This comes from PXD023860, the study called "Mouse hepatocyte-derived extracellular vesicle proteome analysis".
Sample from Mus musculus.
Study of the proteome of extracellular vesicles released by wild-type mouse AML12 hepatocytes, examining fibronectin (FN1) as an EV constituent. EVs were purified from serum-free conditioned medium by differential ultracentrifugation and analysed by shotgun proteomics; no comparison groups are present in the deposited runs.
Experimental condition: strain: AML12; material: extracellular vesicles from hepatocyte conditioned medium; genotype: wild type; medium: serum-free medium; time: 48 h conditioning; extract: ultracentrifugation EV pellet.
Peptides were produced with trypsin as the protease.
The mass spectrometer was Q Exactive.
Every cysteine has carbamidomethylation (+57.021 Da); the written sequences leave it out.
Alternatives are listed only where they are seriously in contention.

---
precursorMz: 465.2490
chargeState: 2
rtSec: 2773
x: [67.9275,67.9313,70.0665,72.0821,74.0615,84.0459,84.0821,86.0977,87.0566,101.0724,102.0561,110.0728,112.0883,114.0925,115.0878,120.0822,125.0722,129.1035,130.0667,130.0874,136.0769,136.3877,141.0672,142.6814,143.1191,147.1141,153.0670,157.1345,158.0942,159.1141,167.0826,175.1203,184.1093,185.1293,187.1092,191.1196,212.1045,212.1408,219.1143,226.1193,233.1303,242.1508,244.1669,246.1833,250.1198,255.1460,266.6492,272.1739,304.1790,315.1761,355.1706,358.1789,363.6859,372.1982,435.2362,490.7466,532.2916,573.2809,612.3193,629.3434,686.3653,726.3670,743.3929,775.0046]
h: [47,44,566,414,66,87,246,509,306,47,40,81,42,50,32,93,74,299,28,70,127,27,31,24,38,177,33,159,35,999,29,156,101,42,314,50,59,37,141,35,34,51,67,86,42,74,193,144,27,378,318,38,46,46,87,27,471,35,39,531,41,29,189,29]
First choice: SVNPPYPR (99%)
PTMs: none | Matched intensity: 61% | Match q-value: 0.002 | Protein match: Vitronectin (Vtn, P29788) | Position in protein: 457-464 | Protein's organism: Mus musculus | Peptide ends: one end was not made by the enzyme | Order not shown by the fragments: S1-V2
What each peak is:
175.1203 y1
272.1739 y2
435.2362 y3
532.2916 y4
266.6492 y4^2
629.3434 y5
315.1761 y5^2
743.3929 y6
372.1982 y6^2
187.1092 b2
158.0942 y1-NH3
255.1460 y2-NH3
612.3193 y5-NH3
726.3670 y6-NH3
363.6859 y6-NH3^2
159.1141 a2
184.1093 internal NP-CO
212.1045 internal NP
358.1789 internal PPY
70.0665 P immonium
72.0821 V immonium
87.0566 N immonium
112.0883 R-NH3 immonium
136.0769 Y immonium